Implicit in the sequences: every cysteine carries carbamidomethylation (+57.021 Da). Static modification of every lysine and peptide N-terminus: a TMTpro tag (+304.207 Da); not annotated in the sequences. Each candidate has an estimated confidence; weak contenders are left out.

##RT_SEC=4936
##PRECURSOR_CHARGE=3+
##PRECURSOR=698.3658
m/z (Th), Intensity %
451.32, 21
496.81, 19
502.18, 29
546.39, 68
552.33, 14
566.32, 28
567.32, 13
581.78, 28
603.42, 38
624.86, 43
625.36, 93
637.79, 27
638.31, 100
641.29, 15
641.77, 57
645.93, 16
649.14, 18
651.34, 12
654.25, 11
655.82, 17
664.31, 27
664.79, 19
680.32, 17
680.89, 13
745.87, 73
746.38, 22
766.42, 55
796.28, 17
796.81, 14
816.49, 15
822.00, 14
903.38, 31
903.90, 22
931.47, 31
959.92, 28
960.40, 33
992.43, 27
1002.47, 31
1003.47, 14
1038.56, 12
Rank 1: QAFDPEVADNVTDVLR
Confidence in the match: 0.99
PTMs: only the fixed ones; Molecular formula: C85[13C]7H146N22[15N]2O31; Calculated monoisotopic mass: 2092.0761 Da; Protein's organism: Streptomyces formicae; Neutral mass: 2092.076 Da; Residues whose order the peaks leave open: Q1-F3, P5-E6, N10-V11, D13-V14
Fragment matches: 502.18 [y4], 581.78 [b8 2+], 603.42 [y5], 651.34 [b3], 664.31 [y12 2+], 745.87 [b11 2+], 766.42 [b4], 796.28 [b12 2+], 816.49 [y7], 822.00 [y15-H2O 2+], 903.38 [b14 2+], 931.47 [y8], 960.40 [b15 2+], 992.43 [b6], 1002.47 [y9], 1003.47 [y9 M+1]

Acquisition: Sample from Streptomyces formicae. Sample conditions: material: whole-cell biomass; medium: SFM agar; time: 5 days growth. Protein digestion was performed with trypsin. Recorded with CID fragmentation (instrument: Orbitrap Eclipse). Fragment tolerance: 0.5 m/z.